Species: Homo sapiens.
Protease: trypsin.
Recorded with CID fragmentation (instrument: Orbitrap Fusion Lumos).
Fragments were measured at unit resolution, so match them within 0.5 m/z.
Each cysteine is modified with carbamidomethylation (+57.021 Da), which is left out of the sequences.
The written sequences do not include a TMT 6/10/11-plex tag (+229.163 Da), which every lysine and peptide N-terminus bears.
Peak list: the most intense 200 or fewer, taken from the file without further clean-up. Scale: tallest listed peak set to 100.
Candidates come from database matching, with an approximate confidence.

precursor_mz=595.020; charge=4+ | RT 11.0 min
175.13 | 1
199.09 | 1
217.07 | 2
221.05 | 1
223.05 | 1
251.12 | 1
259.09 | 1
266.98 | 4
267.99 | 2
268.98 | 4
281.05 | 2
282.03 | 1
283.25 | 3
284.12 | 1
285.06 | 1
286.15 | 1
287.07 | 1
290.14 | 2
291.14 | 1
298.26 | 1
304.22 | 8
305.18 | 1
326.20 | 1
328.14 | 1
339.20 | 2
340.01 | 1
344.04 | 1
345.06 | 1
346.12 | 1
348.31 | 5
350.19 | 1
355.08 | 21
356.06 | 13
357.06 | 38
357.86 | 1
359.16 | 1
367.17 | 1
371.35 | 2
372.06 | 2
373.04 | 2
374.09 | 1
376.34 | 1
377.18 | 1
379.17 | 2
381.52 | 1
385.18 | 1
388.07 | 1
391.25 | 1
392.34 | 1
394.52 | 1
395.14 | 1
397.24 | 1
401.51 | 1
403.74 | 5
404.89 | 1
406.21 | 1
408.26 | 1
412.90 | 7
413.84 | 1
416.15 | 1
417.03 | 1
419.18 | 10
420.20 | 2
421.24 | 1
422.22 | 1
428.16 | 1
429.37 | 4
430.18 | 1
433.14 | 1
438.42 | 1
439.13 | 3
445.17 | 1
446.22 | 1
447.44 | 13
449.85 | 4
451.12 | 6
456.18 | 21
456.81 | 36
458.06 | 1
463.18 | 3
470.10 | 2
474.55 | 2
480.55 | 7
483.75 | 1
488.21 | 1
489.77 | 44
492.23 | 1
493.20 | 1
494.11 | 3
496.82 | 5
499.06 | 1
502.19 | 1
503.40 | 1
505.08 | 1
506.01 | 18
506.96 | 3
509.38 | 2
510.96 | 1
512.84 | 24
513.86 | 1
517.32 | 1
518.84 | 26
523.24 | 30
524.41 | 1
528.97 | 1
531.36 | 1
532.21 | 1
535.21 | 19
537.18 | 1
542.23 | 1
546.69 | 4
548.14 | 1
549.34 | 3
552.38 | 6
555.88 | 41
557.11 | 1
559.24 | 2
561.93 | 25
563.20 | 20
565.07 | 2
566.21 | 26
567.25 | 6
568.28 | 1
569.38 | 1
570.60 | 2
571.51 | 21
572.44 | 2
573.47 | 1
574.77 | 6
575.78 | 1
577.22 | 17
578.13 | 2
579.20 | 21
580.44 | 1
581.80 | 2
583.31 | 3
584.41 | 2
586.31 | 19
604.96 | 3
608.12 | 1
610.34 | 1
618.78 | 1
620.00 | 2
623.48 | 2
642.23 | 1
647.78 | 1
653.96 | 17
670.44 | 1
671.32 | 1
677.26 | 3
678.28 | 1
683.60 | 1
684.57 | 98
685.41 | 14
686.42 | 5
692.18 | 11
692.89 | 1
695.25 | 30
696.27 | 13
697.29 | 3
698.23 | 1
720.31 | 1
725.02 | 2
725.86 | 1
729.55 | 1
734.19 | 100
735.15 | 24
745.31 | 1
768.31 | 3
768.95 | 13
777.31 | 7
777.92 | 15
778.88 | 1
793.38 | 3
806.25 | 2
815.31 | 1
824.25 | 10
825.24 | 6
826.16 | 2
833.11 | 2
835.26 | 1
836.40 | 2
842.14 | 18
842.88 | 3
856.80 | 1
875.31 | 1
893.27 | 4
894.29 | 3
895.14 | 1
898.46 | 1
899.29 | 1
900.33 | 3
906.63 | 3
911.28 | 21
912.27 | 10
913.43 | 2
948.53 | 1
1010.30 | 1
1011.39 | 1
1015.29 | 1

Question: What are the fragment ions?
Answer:
304.22 y2 +ER
419.18 y3 +D
566.21 y4 +M[Oxidation]
695.25 y5 +E
824.25 y6 +E
911.28 y7 +S
456.18 y7^2+
506.01 y8^2+ +V
571.51 b7^2+
684.57 b9^2+ +PE
456.81 b9^3+
734.19 b10^2+ +V
489.77 b10^3+
518.84 b11^3+ +S
842.14 b12^2+ +E
653.96 b14^3+ +EM[Oxidation]
692.18 b15^3+ +D
677.26 y5-H2O
893.27 y7-H2O
420.20 y3 13C
567.25 y4 13C
678.28 y5-H2O 13C
696.27 y5 13C
825.24 y6 13C
912.27 y7 13C

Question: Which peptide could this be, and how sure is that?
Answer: YHRPDQDPEVSEEM[Oxidation]DER
Conf.: 0.99
Next best: none found

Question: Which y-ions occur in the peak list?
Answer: y2, y3, y4, y5, y6, y7 and y8.

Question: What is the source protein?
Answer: Centrosome and spindle pole-associated protein 1 (CSPP1, Q1MSJ5), residues 317 to 333.